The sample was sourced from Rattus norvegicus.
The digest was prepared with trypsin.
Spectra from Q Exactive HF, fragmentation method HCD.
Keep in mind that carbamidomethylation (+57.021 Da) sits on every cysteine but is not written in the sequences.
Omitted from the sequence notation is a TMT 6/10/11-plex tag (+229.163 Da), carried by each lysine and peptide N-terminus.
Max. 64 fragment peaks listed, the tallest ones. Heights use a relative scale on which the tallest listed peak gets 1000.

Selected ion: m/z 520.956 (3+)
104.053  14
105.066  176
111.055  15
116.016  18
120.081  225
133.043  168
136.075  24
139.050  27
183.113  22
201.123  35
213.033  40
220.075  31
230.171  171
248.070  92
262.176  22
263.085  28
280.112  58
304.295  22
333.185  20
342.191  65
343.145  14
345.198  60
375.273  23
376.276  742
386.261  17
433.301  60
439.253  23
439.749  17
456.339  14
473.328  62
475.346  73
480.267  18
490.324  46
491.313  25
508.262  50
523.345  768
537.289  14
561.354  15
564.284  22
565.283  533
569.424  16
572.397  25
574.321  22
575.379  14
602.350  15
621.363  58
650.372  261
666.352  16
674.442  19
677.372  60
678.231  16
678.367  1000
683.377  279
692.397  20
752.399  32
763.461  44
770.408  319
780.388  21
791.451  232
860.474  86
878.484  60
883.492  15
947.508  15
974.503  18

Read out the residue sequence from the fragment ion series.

In neutral form, the 3+ precursor at m/z 520.956 has a mass of 1559.846 Da.

Take water plus a proton (19.018) as the start and read the y series from the C-terminus:
y1 376.276: +357.258 = K(+229.16)
y2 523.345: +147.069 = F
y3 683.377: +160.032 = C(+57.02)
y4 770.408: +87.031 = S
y5 883.492: +113.084 = L/I
Taking the last y ion from MH+ leaves 677.36 = unidentified residues

In the b series, reading runs from the N-terminus and begins at a proton (1.007):
b1 345.198: +344.191 = a gap consistent with D, after taking off the terminal +229.16
b2 508.262: +163.064 = Y
b3 565.283: +57.021 = G
b4 678.367: +113.084 = L/I
b5 791.451: +113.084 = L/I
b6 878.484: +87.033 = S
Delta (MH+ - H2O - last b): 664.36 = unidentified residues

Sequence with mass gaps: [344.191]YGLLSCFK. L = Leu or Ile.

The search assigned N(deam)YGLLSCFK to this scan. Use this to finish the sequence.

344.191 Da is (tmt)-N(deam), whose residues add up to 344.190.
Peptide mass: 1559.842 Da (calculated).

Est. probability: 99%
Fragment assignments: y1 376.276, y2 523.345, y2^2 262.176, y3 683.377, y3^2 342.191, y4 770.408, y5 883.492, b1 345.198, b2 508.262, b3 565.283, b4 678.367, b5 791.451, b6 878.484, y3-NH3 666.352, y4-H2O 752.399, b6-H2O 860.474, a2 480.267, a3 537.289, a4 650.372, a5 763.461, internal-LS-H2O 183.113, internal-LS 201.123, internal-SC-CO 220.075, internal-SC 248.070, immonium F 120.081, immonium C(cam) 133.043, immonium Y 136.075, cleaved tag 230.171